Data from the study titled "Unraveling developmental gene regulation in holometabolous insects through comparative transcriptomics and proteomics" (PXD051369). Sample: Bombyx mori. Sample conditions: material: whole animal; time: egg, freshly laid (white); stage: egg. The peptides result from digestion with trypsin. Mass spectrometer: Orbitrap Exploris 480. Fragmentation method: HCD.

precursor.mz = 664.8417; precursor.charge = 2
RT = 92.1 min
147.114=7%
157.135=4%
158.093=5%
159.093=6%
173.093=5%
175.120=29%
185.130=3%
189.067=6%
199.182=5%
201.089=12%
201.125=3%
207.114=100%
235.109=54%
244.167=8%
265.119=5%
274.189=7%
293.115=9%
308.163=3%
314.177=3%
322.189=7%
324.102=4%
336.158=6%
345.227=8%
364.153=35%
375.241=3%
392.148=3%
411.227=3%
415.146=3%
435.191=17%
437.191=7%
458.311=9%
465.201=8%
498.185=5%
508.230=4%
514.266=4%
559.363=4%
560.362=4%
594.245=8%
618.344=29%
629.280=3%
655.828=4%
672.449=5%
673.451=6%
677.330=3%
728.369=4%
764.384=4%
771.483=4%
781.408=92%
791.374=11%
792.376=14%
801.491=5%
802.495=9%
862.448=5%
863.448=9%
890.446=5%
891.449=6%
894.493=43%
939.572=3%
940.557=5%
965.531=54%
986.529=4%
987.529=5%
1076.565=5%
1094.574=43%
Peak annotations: [(175.120, "y1"), (274.189, "y2"), (345.227, "y3"), (458.311, "y4"), (618.344, "y5"), (781.408, "y6"), (894.493, "y7"), (965.531, "y8"), (1094.574, "y9"), (235.109, "b2"), (364.153, "b3"), (435.191, "b4"), (158.093, "y1-NH3"), (764.384, "y6-NH3"), (1076.565, "y9-H2O"), (207.114, "a2"), (336.158, "a3"), (157.135, "int(AI-CO)"), (173.093, "int(EA-CO)"), (185.130, "int(AI)"), (201.089, "int(EA)"), (265.119, "int(YE-CO)"), (293.115, "int(YE)"), (324.102, "int(YC(cam))"), (437.191, "int(IYC(cam))"), (508.230, "int(AIYC(cam))")]
Proposed sequence: AYEAIYC(cam)LAVR
Confidence: 0.99
Also possible: -
Modifications: carbamidomethylation on C7; Formula: C60H93N15O17S; Error: +7.1 ppm; Bonds covered: 9 of 10; From protein: 26S proteasome non-ATPase regulatory subunit 6 (101735567, A0A8R1WN58); Residues: 170-180
Another precursor seems to contribute: RIEDYNVLPSDDTILPK [z=3] - y1 147.114, y2 244.167, b4 514.266, b5 677.330, b6 791.374, b7 890.446